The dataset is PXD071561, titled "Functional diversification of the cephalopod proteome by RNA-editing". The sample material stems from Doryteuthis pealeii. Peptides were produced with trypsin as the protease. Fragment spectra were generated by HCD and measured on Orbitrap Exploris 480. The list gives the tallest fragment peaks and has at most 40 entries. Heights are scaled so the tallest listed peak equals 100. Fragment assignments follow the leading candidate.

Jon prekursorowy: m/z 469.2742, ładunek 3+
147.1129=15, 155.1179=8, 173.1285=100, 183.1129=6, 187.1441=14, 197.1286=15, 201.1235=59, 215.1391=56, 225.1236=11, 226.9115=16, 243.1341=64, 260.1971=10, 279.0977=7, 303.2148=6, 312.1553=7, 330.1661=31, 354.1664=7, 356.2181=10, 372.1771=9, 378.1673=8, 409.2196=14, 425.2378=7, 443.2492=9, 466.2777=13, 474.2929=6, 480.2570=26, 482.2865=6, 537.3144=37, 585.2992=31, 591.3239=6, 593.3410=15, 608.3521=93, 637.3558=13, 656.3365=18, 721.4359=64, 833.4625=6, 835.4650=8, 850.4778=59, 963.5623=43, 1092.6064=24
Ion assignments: 147.11 y1; 303.21 y2; 466.28 y3; 537.31 y4; 608.35 y5; 721.44 y6; 850.48 y7; 963.56 y8; 482.29 y8(2+); 1092.61 y9; 201.12 b2; 443.25 b4; 591.32 y5-NH3; 183.11 b2-H2O; 425.24 b4-H2O; 173.13 a2; 215.14 internal LE-CO; 225.12 internal LE-H2O; 243.13 internal LE; 312.16 internal SLE-H2O; 330.17 internal SLE; 354.17 internal ELE-H2O; 356.22 internal LEL; 372.18 internal ELE
Proposed peptide: LSLELEIAAYRK
Est. probability: 99%
Mods: none
Elemental formula: C64H108N16O19
Mass error: +2.2 ppm
Intensity explained: 78%
Bonds covered: 10 of 11
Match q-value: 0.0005
Observed mass: 1404.801 Da